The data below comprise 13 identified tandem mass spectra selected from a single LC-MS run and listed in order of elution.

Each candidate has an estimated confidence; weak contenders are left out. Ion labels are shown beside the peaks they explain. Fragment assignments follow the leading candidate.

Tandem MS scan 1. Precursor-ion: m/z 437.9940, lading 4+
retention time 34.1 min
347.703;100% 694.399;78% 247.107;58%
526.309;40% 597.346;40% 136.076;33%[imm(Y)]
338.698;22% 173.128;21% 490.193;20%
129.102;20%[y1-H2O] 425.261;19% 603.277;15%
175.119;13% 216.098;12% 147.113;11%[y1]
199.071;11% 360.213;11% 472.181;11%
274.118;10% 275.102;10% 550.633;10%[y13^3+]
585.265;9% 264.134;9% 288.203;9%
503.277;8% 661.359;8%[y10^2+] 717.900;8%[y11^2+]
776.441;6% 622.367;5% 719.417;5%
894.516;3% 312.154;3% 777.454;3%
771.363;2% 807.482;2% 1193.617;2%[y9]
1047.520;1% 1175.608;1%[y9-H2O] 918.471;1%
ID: VSQLKEEVRLQYEK (0.90)
Species: Mus musculus
Residues the ladder does not order: S2-Q3, E6-E13
Probably mixed in: QYESLPATHIR [z=3] - 175.119 is y1; 288.203 is y2; 425.261 is y3; 526.309 is y4; 597.346 is y5; 694.399 is y6; 807.482 is y7; 894.516 is y8

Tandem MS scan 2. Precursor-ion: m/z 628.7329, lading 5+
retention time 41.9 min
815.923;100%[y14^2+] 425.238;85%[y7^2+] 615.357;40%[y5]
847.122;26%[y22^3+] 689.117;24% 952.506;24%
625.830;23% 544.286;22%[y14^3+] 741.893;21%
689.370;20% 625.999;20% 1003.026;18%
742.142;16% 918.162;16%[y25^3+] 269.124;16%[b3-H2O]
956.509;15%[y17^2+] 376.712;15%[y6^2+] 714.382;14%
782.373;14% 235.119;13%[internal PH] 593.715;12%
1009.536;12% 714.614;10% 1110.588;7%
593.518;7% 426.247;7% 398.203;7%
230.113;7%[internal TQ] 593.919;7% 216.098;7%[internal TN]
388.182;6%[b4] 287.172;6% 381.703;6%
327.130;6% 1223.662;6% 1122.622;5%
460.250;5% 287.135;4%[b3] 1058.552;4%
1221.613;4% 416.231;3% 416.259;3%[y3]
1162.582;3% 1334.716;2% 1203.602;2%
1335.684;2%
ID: GTQTGGVEQTRLPAIPTNRPSEPHAQLQR (0.90)
Species: Mus musculus
Residues the ladder does not order: G1-Q3, G5-V7, E8-L12, P13-I15, P16-E22, A25-Q26, L27-R29

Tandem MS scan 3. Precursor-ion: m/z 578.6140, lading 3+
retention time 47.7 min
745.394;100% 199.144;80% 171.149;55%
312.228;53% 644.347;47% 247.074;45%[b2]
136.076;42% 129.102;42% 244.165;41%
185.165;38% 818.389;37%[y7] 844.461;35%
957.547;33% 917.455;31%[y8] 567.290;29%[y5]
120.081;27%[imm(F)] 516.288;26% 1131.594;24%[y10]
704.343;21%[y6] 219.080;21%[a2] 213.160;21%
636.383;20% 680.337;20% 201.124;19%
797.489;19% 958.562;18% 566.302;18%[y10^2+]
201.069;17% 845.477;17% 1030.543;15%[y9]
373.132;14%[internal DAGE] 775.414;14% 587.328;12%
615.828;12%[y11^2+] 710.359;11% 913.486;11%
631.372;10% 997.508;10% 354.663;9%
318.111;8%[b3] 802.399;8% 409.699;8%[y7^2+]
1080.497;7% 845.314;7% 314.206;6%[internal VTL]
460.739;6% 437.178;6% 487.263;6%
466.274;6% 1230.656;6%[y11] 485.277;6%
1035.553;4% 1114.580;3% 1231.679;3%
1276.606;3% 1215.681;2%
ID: MDAGEVTLVNHGSTFR (0.99)
Species: Mus musculus
Residues the ladder does not order: M1-D2, G4-E5, G12-R16
Probably mixed in: VVLVTGAGGGLGR [z=2] - 199.144 is b2; 312.228 is b3; 516.288 is y6; 587.328 is y7; 644.347 is y8; 745.394 is y9; 844.461 is y10; 957.547 is y11

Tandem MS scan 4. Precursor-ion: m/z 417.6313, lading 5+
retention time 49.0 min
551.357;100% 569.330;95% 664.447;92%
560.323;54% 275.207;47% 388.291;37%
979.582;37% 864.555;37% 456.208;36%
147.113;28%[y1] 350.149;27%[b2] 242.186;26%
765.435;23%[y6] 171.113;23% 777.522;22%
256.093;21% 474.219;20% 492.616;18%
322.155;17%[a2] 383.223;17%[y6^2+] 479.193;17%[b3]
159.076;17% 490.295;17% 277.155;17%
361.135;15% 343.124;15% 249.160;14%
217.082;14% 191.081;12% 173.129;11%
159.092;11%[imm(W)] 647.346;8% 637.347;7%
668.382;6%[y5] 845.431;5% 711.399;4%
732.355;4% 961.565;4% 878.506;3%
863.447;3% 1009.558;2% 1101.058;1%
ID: YWELQGSTLKIPHVERK (0.90)
Species: Mus musculus
Residues the ladder does not order: Y1-W2, L4-I11, H13-R16

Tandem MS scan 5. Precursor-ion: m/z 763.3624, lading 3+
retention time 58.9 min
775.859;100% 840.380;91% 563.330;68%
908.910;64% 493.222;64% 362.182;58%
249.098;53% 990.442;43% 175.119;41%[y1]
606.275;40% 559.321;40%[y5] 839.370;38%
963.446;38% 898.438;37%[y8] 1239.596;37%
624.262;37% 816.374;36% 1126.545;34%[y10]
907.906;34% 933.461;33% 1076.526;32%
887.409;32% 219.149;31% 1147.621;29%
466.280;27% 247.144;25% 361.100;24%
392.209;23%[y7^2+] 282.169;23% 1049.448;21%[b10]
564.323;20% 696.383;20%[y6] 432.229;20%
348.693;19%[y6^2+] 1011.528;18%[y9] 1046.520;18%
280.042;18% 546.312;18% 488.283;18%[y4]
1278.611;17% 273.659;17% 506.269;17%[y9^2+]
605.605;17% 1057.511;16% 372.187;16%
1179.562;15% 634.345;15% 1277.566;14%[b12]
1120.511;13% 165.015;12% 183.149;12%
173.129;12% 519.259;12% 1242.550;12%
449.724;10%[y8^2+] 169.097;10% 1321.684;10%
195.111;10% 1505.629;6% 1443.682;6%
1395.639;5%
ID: TGPMGHTYGFIDLDSHAEALR (0.90)
Species: Mus musculus
Residues the ladder does not order: T1-F10, E18-L20

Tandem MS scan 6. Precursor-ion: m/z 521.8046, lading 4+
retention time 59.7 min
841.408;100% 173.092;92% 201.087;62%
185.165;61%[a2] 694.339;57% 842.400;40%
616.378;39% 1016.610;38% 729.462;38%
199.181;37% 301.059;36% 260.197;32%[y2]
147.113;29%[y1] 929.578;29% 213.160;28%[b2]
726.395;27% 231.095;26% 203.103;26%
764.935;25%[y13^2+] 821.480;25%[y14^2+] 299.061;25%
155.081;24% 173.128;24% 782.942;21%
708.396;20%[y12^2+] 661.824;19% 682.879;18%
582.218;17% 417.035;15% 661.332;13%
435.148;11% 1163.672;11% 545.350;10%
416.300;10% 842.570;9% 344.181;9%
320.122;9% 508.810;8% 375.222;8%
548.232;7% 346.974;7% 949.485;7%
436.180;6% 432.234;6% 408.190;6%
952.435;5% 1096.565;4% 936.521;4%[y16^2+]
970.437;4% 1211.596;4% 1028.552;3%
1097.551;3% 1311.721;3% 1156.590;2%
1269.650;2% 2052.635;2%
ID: VLTELLEQERLKATEAIK (0.90)
Species: Mus musculus
Residues the ladder does not order: V1-L2, T3-E4, E7-A16
Probably mixed in: ISSNFSSIIAEKLR [z=3] - 416.300 is y3; 616.378 is y5; 729.462 is y6; 929.578 is y8; 1016.610 is y9; 1163.672 is y10

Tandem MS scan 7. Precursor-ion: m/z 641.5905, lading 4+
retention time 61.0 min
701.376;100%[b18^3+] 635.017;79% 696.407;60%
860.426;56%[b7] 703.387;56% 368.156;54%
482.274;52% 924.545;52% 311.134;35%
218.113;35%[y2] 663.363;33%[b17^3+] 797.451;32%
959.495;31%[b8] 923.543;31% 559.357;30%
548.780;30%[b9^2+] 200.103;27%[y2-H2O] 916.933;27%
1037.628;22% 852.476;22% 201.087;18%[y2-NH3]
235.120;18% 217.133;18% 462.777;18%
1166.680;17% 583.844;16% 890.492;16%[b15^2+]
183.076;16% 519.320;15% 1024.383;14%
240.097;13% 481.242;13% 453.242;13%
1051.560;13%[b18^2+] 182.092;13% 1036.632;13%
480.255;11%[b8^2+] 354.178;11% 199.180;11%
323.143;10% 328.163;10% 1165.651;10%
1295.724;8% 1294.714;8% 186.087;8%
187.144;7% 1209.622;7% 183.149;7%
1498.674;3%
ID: TYRPLNDVHIKDITIHANPFAQ (0.90)
Species: Mus musculus
Residues the ladder does not order: T1-D7, I10-I15, H16-A17, P19-F20, A21-Q22

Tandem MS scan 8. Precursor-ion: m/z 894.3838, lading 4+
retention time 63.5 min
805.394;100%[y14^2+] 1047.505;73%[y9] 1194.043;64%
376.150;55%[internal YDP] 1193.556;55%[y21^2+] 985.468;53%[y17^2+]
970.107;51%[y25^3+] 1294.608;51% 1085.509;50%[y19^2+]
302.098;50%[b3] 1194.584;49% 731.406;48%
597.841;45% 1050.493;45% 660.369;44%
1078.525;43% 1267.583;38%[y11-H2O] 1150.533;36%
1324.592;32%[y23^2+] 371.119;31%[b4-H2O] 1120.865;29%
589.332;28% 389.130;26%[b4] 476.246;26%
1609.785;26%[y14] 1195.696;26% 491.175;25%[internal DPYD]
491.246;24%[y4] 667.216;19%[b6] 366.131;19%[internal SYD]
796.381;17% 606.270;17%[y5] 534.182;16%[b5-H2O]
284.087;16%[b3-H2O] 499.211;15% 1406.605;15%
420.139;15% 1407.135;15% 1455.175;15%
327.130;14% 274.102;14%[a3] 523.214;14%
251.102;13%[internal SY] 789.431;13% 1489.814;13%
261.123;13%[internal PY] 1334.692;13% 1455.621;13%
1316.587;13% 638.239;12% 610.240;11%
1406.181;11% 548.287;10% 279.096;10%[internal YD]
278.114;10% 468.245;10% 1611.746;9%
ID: DGESYDPYDFSEAETQMPQVHTPKTDDSQEK (0.90)
Species: Mus musculus
Residues the ladder does not order: D1-E3, Y5-D6, P7-Y8, D9-F10, S11-E12, A13-E14, T15-M17, P18-T22, P23-D26, S28-K31

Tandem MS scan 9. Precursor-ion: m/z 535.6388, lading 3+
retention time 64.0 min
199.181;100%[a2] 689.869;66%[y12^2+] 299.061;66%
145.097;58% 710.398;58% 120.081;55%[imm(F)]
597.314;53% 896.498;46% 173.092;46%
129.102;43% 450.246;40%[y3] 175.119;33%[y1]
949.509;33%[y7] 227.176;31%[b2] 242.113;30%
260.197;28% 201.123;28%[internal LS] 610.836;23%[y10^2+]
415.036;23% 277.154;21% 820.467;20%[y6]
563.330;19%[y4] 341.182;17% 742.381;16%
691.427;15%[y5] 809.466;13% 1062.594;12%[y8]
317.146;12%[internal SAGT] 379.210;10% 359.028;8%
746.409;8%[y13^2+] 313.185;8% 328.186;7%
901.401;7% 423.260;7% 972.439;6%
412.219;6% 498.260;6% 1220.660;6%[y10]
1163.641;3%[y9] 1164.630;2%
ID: LLSAGTIEEKIFQR (0.99)
Species: Mus musculus
Residues the ladder does not order: S3-A4, F12-Q13
Probably mixed in: TASVLFAGFR [z=2] - 173.092 is b2; 379.210 is y3; 597.314 is y5; 710.398 is y6; 809.466 is y7; 896.498 is y8

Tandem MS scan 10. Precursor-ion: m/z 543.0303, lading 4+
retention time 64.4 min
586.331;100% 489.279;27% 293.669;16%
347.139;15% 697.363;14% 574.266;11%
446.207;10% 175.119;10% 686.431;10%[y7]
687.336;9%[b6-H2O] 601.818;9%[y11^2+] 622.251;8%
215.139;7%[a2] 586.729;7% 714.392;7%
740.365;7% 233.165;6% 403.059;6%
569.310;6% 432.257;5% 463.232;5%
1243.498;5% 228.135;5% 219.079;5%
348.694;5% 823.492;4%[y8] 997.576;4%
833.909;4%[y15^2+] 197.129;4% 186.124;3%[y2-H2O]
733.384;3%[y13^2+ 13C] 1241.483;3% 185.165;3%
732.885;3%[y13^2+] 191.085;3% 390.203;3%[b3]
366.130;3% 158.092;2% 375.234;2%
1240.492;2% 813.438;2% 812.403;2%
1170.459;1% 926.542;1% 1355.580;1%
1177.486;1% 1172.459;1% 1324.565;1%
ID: ELFISDYVDTYHAAALRGK (0.90)
Species: Mus musculus
Residues the ladder does not order: E1-F3, S5-D6, Y7-V8, D9-Y11, A13-K19

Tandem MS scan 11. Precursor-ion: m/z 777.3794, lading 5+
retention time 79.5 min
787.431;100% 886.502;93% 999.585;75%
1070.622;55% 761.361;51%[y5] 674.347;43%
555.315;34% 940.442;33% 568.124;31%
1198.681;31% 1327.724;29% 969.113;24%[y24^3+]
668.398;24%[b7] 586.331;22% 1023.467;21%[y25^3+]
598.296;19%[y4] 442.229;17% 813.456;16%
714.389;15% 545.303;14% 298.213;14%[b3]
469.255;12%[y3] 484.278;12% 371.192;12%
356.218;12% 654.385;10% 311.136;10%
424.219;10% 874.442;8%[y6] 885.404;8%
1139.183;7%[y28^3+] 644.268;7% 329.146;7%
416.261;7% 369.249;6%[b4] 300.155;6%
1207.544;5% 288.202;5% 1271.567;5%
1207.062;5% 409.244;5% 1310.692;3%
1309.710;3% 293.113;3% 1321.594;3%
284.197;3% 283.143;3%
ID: LLAAVEAFYSPPSHDRPRNSEGWEQNGLYEFFR (0.90)
Species: Mus musculus
Residues the ladder does not order: L1-A3, E6-A7, S10-G27, F31-R33
Probably mixed in: LLEQALVIEEQLR [z=2] - 288.202 is y2; 356.218 is b3; 416.261 is y3; 484.278 is b4; 545.303 is y4; 555.315 is b5; 674.347 is y5; 787.431 is y6; 886.502 is y7; 999.585 is y8; 1070.622 is y9; 1198.681 is y10; 1327.724 is y11

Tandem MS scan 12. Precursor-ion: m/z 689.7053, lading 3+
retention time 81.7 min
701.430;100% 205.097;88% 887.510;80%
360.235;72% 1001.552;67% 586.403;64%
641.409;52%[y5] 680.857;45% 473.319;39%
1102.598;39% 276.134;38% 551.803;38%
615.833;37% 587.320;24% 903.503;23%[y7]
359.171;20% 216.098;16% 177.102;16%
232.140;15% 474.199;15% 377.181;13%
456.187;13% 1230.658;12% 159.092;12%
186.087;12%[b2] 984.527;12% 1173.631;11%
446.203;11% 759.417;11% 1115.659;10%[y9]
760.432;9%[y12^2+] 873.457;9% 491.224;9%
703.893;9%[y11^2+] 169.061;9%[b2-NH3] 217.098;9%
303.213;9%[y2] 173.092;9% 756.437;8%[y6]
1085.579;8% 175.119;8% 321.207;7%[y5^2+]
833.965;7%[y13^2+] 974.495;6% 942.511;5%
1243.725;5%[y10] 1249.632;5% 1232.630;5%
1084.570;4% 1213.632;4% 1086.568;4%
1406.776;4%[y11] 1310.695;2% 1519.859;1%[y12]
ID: ANNTFLYQLVFDPIQRK (0.90)
Species: Mus musculus
Residues the ladder does not order: A1-N2, N3-T4, L9-V10, P13-Q15, R16-K17

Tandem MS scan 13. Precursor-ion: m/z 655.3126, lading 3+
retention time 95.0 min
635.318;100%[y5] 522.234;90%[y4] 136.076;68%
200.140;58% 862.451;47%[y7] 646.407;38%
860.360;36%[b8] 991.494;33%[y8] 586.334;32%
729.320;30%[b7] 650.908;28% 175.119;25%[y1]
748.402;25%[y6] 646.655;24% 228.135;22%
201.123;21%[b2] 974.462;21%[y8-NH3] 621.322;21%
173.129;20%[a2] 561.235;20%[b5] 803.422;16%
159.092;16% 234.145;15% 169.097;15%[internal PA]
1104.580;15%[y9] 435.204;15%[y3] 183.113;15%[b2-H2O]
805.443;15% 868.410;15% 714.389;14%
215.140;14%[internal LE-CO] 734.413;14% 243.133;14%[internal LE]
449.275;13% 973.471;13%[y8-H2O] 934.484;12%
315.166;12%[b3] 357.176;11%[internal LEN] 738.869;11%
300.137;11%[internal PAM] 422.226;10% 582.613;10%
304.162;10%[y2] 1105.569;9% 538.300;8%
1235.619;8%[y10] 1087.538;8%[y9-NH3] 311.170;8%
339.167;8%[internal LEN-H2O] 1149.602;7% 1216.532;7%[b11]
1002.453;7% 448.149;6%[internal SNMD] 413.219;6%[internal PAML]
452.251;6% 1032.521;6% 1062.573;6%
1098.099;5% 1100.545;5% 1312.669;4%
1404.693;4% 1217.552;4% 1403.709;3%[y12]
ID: LSNMDPAMLENLLSMER (0.99)
Species: Mus musculus
Residues the ladder does not order: L1-S2, M4-D5, P6-A7
Probably mixed in: NLQSLITLMEYYSKEALGDSKSK [z=4] - 228.135 is b2; 234.145 is y2; 449.275 is y4; 621.322 is y6; 805.443 is y8; 934.484 is y9; 1062.573 is y10; 1312.669 is y12

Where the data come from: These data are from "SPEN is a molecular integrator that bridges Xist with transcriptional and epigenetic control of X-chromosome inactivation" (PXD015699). The sample was obtained from Mus musculus. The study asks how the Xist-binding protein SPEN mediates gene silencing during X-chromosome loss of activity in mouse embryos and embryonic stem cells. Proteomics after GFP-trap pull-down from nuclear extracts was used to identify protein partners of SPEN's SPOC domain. Conditions of this sample: material: nuclear extract; extract: GFP-trap immunoprecipitate. The protein sample was treated with trypsin for digestion. Recorded with HCD fragmentation (instrument: Q Exactive HF-X).